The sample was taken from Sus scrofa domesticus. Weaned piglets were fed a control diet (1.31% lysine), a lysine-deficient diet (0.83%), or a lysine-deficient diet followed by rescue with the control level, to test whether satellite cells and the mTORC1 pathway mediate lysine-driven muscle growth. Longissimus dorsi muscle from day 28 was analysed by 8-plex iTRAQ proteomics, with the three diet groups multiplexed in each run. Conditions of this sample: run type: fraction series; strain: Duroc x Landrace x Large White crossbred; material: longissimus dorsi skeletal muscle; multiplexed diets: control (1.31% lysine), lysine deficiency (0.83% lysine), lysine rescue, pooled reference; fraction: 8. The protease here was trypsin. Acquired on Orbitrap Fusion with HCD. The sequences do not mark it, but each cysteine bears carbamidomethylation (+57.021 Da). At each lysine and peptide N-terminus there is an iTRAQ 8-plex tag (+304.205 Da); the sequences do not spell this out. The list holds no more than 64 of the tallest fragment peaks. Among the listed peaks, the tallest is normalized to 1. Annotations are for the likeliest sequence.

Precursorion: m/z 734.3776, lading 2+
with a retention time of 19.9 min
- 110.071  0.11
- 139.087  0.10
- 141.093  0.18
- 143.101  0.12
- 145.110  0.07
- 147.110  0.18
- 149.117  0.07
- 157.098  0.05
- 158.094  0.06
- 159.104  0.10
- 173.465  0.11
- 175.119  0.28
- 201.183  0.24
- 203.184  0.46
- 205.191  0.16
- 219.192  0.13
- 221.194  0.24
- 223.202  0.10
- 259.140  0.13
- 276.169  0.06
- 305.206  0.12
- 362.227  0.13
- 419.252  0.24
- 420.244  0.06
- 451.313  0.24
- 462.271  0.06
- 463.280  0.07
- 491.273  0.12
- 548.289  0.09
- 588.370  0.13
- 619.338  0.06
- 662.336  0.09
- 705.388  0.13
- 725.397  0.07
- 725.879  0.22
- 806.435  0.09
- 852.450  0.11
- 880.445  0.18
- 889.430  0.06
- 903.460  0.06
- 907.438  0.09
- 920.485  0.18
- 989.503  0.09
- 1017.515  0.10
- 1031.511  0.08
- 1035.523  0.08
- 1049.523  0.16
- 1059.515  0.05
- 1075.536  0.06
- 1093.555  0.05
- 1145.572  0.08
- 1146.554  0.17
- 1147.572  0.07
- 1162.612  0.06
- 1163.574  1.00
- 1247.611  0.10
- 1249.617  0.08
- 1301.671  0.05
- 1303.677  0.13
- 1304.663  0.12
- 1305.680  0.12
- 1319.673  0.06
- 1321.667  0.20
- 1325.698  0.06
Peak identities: y(1) +R = 175.119, y(2) +T = 276.169, y(4) +SV = 462.271, y(7) +GSV = 705.388, y(8) +T = 806.435, y(9) +N = 920.485, y(10) +E = 1049.523, b(1) +N = 419.252, b(2) +E = 548.289, b(3) +N = 662.336, b(6) +TGS = 907.438, b(8) +VS = 1093.555, y(1)-NH3 = 158.094, y(2)-NH3 = 259.140, y(9)-NH3 = 903.460, y(10)-H2O = 1031.511, b(6)-H2O = 889.430, b(7)-NH3 = 989.503, b(8)-H2O = 1075.536, precursor-H2O^2 = 725.397, precursor-NH3^2 = 725.879
First choice: NENTGSVSVTR - 0.90
Matched intensity: 28% | Bond coverage: 9 of 10 | Neutral mass: 1466.741 Da | Peptide ends: one end was not made by the enzyme